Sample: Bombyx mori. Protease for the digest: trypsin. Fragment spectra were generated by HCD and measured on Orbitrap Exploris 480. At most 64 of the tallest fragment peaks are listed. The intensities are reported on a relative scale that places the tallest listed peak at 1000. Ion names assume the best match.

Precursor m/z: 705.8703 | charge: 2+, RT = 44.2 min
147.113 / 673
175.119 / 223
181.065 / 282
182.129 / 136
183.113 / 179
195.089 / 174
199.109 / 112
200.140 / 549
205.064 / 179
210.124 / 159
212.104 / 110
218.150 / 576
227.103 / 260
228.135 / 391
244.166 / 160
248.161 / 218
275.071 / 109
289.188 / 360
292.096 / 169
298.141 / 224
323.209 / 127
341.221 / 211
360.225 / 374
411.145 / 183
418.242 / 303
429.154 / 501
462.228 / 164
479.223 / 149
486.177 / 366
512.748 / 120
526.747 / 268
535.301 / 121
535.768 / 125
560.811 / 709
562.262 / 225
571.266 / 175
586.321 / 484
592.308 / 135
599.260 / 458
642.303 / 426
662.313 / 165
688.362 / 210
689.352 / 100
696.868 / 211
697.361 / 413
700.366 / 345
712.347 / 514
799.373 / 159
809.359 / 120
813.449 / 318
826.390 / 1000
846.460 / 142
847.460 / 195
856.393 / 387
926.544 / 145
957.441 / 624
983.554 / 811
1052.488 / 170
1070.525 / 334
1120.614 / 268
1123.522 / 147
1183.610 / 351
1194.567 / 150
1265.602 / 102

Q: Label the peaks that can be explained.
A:
ion	m/z
y1 +R	175.119
y4 +GSV	418.242
y6 +ED	662.313
y7 +H	799.373
y8 +G	856.393
y9 +T	957.441
y9(2+)	479.223
y10 +L	1070.525
y10(2+)	535.768
y11 +L	1183.610
y11(2+)	592.308
b2 +QV	228.135
b3 +L	341.221
b2-H2O	210.124
b3-H2O	323.209
a2	200.140
parent-H2O(2+)	696.868
parent-NH3(2+)	697.361

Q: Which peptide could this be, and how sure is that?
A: QVLLTGHEDGSVR
Certainty: very strong, 99%

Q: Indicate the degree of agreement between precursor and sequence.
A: The m/z should be 705.8704 in theory, so the error is -0.2 ppm.